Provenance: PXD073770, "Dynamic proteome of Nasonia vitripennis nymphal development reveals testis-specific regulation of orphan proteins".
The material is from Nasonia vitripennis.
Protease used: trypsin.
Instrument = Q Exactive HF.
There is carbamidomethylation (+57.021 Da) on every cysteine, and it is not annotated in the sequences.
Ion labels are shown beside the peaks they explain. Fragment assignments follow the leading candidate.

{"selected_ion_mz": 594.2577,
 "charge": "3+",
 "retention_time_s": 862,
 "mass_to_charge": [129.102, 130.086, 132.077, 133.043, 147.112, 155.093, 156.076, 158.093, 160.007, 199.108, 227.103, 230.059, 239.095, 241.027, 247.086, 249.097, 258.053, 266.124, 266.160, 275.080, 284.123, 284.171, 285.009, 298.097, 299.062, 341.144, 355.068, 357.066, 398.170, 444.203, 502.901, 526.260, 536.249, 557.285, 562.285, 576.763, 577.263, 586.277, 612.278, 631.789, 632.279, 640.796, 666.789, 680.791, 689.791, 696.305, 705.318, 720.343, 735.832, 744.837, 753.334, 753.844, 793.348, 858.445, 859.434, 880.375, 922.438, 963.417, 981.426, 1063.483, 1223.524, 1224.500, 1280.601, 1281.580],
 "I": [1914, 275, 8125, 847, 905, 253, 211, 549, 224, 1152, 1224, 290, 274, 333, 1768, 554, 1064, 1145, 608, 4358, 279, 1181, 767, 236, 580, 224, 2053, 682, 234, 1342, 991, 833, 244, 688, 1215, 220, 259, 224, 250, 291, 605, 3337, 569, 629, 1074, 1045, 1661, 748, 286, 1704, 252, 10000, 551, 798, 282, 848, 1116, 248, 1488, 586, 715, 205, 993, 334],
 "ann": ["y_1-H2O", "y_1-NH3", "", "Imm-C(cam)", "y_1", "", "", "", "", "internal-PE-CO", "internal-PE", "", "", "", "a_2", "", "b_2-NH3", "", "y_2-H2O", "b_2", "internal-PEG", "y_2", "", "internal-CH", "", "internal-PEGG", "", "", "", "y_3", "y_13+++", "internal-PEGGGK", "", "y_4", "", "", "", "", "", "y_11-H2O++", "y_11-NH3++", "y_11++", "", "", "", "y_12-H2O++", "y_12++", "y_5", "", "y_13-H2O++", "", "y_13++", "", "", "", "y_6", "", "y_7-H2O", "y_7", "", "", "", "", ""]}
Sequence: NCPEGGGKTCYICHK - 99%
Chemical formula: C72H113N23O24S3
Monoisotopic mass: 1779.7491 Da
Matched intensity: 61%
Protein match: CCHC-type domain-containing protein (100114151, A0A7M7HBL7)
Taxon: Nasonia vitripennis